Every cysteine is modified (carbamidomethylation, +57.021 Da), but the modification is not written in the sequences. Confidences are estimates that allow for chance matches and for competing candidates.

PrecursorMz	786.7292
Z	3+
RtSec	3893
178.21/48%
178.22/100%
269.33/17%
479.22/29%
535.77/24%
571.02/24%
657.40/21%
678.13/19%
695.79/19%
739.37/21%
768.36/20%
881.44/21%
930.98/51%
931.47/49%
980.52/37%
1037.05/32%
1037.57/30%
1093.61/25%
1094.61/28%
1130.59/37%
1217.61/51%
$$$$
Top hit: LSK[GG]FYQPYSEDTQQQIIR
Certainty: low, 60%
Matched peaks: y10 1217.61; y9 1130.59; y5 657.40; y12^2 739.37; b6 881.44

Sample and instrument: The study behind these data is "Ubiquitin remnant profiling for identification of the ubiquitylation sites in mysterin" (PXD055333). The sample was prepared from Homo sapiens. Recorded for this sample: strain: HEK293T; material: cells; genotype: mysterin RING finger mutant (H4014N) overexpression; extract: K-ε-GG ubiquitin remnant peptide enrichment. Digest: trypsin. Measured on Orbitrap Fusion Lumos (HCD).